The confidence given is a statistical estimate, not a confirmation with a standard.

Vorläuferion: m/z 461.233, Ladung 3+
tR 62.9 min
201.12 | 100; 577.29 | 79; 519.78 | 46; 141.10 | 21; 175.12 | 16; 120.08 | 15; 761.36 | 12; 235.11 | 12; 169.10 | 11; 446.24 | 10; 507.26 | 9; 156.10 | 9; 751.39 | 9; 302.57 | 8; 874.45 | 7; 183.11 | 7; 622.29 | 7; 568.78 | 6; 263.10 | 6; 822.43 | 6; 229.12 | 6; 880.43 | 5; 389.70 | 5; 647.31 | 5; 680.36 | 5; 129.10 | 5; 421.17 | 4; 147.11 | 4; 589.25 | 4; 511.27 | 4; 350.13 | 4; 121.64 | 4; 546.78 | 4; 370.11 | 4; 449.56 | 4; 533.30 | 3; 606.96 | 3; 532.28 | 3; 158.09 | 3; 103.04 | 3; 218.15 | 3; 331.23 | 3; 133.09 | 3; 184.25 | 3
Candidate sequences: {"DIDFLRDNFAR": "confident, 99%"}
Modifications: none | Calculated monoisotopic mass: 1380.6786 Da | Matched intensity: 71% | Cleavages seen: 8 of 10 | Protein's organism: Aspergillus brasiliensis | Precursor neutral mass: 1380.677 Da
Identified fragments: 201.12 [a2], 577.29 [y9++], 519.78 [y8++], 175.12 [y1], 120.08 [immonium F], 761.36 [y6-NH3], 235.11 [DF-CO internal], 446.24 [y7++], 507.26 [y4], 874.45 [y7-NH3], 622.29 [y5], 568.78 [b9++], 263.10 [DF internal], 229.12 [b2], 389.70 [y6++], 511.27 [y8-NH3++], 532.28 [DFLR internal], 158.09 [y1-NH3]

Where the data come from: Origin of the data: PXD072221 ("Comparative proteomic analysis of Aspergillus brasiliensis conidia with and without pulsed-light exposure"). The sample was obtained from Aspergillus brasiliensis CBS 101740. Experimental condition: strain: CBS 101740; material: conidia; treatment: untreated control; dose: 0 J/cm2. The protease here was trypsin. MS/MS acquired on Q Exactive HF.